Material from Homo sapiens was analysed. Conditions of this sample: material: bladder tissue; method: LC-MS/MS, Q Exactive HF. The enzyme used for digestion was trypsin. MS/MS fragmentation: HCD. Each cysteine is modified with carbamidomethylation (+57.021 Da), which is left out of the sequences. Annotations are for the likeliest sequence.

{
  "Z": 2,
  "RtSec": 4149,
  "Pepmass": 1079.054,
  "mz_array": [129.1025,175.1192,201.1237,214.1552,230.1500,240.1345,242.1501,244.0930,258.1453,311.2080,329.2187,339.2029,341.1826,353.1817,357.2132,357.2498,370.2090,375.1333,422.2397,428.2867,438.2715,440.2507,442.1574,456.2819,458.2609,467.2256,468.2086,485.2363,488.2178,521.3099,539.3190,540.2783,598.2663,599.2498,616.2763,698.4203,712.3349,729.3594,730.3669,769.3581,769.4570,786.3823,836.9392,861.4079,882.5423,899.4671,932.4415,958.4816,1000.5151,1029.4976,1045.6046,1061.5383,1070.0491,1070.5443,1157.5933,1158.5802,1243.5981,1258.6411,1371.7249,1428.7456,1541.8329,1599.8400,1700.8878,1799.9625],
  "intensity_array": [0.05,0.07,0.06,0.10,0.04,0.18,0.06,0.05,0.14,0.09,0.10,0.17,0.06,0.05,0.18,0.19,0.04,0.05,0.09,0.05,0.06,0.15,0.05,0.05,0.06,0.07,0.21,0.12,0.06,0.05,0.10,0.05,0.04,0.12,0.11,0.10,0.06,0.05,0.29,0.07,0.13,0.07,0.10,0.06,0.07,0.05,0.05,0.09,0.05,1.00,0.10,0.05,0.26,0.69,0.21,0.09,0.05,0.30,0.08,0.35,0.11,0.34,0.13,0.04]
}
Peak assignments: 175.1192 y1 | 214.1552 a2 | 230.1500 int. TK | 242.1501 b2 | 244.0930 int. QD | 353.1817 b3-NH3 | 370.2090 b3 | 375.1333 int. QDM | 467.2256 b4-H2O | 468.2086 b4-NH3 | 485.2363 b4 | 488.2178 int. IQDM | 598.2663 b5-H2O | 599.2498 b5-NH3 | 616.2763 b5 | 712.3349 b6-NH3 | 729.3594 b6 | 730.3669 y6 | 769.3581 b7-NH3 | 786.3823 b7 | 836.9392 y15++ | 861.4079 y7 | 899.4671 b8 | 932.4415 y8 | 958.4816 y17++ | 1000.5151 b9 | 1029.4976 y9 | 1070.0491 p-H2O++ | 1070.5443 p-NH3++ | 1157.5933 y10 | 1258.6411 y11 | 1371.7249 y12 | 1428.7456 y13 | 1541.8329 y14
Possible identities:
#1 QIQDMLGLTKPAMPMQQAR	0.99
Modifications: none
Elemental formula: C91H157N27O27S3
Protein: Protein transport protein Sec23B (SEC23B, Q15437)
Measured neutral mass: 2156.093 Da
Order taken from the database: Q1-I2, P14-A18